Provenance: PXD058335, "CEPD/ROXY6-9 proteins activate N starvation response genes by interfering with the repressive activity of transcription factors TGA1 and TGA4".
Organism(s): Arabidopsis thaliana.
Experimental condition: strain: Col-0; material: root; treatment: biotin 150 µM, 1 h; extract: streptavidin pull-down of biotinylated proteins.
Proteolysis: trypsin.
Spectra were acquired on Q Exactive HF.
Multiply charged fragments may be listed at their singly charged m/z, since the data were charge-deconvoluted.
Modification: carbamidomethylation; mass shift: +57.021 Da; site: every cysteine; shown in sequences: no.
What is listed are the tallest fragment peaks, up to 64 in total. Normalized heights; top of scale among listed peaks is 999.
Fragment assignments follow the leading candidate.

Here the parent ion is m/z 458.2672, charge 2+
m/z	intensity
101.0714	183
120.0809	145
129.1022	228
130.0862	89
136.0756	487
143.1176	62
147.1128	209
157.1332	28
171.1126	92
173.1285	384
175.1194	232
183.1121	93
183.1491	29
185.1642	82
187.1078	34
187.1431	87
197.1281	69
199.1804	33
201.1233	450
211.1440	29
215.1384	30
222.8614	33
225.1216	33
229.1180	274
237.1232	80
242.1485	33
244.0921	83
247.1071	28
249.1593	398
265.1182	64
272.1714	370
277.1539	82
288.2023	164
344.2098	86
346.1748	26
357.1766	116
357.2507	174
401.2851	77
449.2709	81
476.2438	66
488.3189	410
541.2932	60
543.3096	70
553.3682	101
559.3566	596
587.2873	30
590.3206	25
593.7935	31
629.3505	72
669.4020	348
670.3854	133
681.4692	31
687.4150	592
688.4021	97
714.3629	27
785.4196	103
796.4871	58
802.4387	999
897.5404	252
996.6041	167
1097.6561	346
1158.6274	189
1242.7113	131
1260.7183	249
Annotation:
* 175.12 = y1+ +R
* 288.20 = y2+ +L
* 401.29 = y3+ +L
* 488.32 = y4+ +S
* 559.36 = y5+ +A
* 687.42 = y6+ +Q
* 344.21 = y6++
* 802.44 = y7+ +D
* 229.12 = b2+ +ID
* 357.18 = b3+ +Q
* 669.40 = y6-H2O+
* 670.39 = y6-NH3+
* 785.42 = y7-NH3+
* 201.12 = a2+
* 244.09 = internal DQ
* 101.07 = imm. Q
Peptide: IDQASLLR
Chance of being right: 0.99
PTMs: none
Theoretical neutral mass: 914.5185 Da
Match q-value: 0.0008
Observed mass: 914.520 Da
Residues the ladder does not order: none